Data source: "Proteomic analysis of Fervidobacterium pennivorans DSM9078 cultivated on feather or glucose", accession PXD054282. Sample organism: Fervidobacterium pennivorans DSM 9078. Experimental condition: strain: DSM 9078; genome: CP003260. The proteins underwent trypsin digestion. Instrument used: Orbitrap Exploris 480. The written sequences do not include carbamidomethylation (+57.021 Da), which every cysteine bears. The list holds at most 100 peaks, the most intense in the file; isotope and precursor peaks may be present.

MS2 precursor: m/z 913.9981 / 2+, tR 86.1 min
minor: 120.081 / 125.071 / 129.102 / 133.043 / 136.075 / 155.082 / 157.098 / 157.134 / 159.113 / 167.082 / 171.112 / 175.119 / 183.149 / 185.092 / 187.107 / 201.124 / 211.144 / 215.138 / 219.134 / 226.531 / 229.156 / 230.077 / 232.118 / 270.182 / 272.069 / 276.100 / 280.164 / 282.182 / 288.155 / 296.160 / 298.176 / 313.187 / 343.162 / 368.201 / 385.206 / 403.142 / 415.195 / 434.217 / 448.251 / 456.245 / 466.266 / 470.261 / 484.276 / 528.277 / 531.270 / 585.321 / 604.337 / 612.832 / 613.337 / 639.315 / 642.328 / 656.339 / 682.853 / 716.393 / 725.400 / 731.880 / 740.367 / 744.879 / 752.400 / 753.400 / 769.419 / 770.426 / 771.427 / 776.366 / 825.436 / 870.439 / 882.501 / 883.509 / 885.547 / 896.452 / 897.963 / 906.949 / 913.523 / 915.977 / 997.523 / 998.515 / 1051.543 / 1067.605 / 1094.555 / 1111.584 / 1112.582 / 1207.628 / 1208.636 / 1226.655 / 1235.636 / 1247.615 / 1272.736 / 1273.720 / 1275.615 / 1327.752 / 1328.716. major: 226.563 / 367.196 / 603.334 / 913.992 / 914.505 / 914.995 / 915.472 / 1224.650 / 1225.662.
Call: GNKDIQIIDNIPSLSVT
Confidence in the match: almost certain, 99%
Modified residues: none | Formula: C79H135N21O28 | Share of listed intensity explained: 39% | Bonds covered: 9 of 16 | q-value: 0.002 | Protein's organism: Fervidobacterium pennivorans | Measured neutral mass: 1825.982 Da | Specificity: one end was not made by the enzyme | Stretches of unproven order: G1-D4, P12-S15, V16-T17
Identified fragments: 1224.650 is b11; 603.334 is y6; 913.992 is precursor²⁺; 1225.662 is b11+i; 385.206 is internal-PSLS; 1111.584 is b10; 769.419 is b7; 343.162 is internal-IDN; 280.164 is internal-IPS-H2O; 484.276 is internal-PSLSV; 882.501 is b8; 604.337 is y6+i; 298.176 is internal-IPS; 528.277 is b5; 656.339 is b6; 1112.582 is b10+i; 415.195 is b4; 1207.628 is b11-NH3; 201.124 is y2-H2O; 456.245 is internal-IIDN; 639.315 is b6-NH3; 1094.555 is b10-NH3; 1208.636 is b11-NH3+i; 585.321 is y6-H2O; 612.832 is b11²⁺; 997.523 is b9; 1226.655 is b11+2i; 770.426 is b7+i; 288.155 is y3-H2O; 613.337 is b11²⁺+i; 752.400 is b7-NH3; 883.509 is b8+i; 753.400 is b7-NH3+i; 219.134 is y2; 470.261 is internal-DIQI; 771.427 is b7+2i